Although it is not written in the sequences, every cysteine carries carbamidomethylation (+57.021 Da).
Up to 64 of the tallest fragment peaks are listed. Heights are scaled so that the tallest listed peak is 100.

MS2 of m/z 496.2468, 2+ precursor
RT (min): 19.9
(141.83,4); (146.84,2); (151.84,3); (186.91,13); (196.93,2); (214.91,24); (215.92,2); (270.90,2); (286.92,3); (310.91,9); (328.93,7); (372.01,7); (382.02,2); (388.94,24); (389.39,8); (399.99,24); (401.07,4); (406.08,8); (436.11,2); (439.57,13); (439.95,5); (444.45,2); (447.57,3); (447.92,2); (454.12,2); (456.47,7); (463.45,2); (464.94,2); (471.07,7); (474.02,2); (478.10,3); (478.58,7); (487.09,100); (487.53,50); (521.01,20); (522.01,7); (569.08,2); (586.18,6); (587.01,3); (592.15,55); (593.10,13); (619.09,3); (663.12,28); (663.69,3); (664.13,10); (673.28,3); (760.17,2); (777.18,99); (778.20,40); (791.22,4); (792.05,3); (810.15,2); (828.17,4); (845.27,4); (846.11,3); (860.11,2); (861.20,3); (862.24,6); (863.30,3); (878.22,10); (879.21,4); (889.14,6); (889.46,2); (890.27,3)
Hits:
* LTNAADCVK [confident]
Chemical formula: C40H70N12O15S; Intensity explained: 75%; Measured neutral mass: 990.479 Da; Order not shown by the fragments: C7-V8
Fragment ions: 487.09: parent-H2O^2 | 777.18: y7 | 592.15: y5 | 778.20: y7 iso1 | 663.12: y6 | 399.99: b4 | 214.91: b2 | 521.01: y4 | 186.91: a2 | 593.10: y5 iso1 | 439.57: y8^2 | 878.22: y8 | 310.91: b3-H2O | 389.39: y7^2 | 406.08: y3 | 471.07: b5 | 522.01: y4 iso1 | 328.93: b3 | 372.01: a4 | 586.18: b6 | 845.27: b8 | 401.07: b4 iso1 | 879.21: y8 iso1 | 828.17: b8-NH3 | 587.01: b6 iso1 | 861.20: y8-NH3 | 846.11: b8 iso1 | 196.93: b2-H2O | 146.84: y1 | 454.12: b5-NH3 | 382.02: b4-H2O | 569.08: b6-NH3 | 760.17: y7-NH3

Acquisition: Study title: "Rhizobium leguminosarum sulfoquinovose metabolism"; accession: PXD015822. The sample was prepared from Rhizobium cf. leguminosarum. Recorded for this sample: material: whole cell lysate; treatment: sulfoquinovose. enzyme=trypsin. For these measurements the instrument was LTQ Orbitrap Elite and fragmentation was done by CID. Fragment tolerance: 0.5 m/z.